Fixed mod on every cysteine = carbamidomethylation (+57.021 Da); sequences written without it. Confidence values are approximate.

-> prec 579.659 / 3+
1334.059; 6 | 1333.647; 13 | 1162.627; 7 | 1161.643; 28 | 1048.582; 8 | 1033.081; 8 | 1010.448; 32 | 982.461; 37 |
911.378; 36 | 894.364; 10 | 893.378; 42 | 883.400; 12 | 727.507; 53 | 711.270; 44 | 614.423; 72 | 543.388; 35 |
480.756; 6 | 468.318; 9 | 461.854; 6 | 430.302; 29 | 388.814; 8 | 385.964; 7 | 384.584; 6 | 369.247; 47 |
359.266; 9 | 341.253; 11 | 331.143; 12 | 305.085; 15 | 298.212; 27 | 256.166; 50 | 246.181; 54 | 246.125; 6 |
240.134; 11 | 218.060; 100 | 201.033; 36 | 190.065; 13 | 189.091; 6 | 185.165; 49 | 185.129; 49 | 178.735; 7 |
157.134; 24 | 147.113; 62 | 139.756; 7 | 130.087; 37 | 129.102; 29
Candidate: GCIVGSDLSVLALAIVK with a sodium ion in place of a proton (+21.982 Da) (unlocalised)
How sure: 90%
Other possibilities: none
From protein: 40S ribosomal protein S6 (SMACR_06262, A0A8S8ZJN1) | Organism: Sordaria macrospora | Observed mass: 1735.955 Da
Fragment ions: y1 at 147.113; y2 at 246.181; y3 at 359.266; y4 at 430.302; y5 at 543.388; y6 at 614.423; y7 at 727.507; b2 at 218.060; b3 at 331.143; b7 at 711.270; b9 at 911.378; b10 at 1010.448; y1-H2O at 129.102; y1-NH3 at 130.087; y3-H2O at 341.253; b9-H2O at 893.378; a2 at 190.065; a9 at 883.400; a10 at 982.461; int. LA-CO at 157.134; int. LA at 185.129; int. ALA at 256.166; int. LAL at 298.212; int. LALA at 369.247

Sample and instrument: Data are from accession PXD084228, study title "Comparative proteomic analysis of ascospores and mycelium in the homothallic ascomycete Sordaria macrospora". The sample material stems from Sordaria macrospora. The sample: genotype: wild type; medium: SWG medium. The peptides come from proteins digested with trypsin. Instrument: Q Exactive HF (fragmentation by HCD).